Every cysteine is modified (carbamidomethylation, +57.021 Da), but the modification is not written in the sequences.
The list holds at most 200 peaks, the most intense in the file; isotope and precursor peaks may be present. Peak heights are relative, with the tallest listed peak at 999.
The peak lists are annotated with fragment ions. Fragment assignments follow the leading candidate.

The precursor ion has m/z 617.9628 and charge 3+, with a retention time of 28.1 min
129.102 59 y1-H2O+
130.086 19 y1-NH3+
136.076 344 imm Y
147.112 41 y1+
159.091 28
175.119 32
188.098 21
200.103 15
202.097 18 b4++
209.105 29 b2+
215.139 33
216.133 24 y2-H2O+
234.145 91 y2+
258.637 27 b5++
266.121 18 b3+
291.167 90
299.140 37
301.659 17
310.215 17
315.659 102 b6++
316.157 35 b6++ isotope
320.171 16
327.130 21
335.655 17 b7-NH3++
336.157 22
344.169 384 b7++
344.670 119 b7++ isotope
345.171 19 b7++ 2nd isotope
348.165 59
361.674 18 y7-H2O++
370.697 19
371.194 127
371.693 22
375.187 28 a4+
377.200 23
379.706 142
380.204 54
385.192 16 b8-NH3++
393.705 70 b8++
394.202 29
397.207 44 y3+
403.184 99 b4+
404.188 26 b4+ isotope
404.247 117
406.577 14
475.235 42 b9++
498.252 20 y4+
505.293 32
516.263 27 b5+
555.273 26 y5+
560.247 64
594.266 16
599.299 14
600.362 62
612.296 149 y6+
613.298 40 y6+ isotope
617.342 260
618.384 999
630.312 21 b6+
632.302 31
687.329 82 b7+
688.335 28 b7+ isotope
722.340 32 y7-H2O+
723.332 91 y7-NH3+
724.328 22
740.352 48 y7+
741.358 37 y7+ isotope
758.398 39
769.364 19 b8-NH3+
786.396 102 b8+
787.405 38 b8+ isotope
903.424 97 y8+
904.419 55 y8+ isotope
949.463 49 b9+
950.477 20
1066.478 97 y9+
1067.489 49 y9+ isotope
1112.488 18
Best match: HAGHLNGVYYQGGTYSK, 0.99
PTMs: none | Formula: C83H118N24O25 | Calculated monoisotopic mass: 1850.8700 Da | Explained intensity: 52% | Backbone bonds with an ion: 15 of 16 | Protein match: Fibrinogen gamma chain (FGG, P02679) | Protein's organism: Homo sapiens | Peptide ends: one end was not made by the enzyme | Residues the ladder does not order: H1-A2

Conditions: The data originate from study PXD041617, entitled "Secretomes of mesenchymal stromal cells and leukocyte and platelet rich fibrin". The sample derives from Homo sapiens. Conditions of this sample: material: L-PRF conditioned medium; extract: conditioned medium, 3 kDa ultrafiltration. Digestion: trypsin. The mass spectrometer used was LTQ Orbitrap Elite, with HCD as the fragmentation method.